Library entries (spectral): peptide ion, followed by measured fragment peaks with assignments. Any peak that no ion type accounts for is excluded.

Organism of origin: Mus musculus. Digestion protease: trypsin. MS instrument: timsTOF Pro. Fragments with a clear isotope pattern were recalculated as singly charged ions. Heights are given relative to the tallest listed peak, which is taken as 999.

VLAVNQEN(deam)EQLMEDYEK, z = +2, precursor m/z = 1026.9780
* 372.153|333 (int NQE)
* 554.249|238 (y4)
* 608.340|826 (b6-NH3)
* 625.366|273 (b6)
* 683.285|505 (y5)
* 737.387|245 (b7-NH3)
* 754.409|733 (b7)
* 927.419|189 (y7)
* 1055.470|343 (y8)
* 1221.612|174 (b11-H2O)
* 1299.536|582 (y10)
* 1428.583|215 (y11)
* 1670.698|999 (y13)
* 1840.799|228 (y15)
* 1953.890|269 (y16)
ID confidence: probable, 95%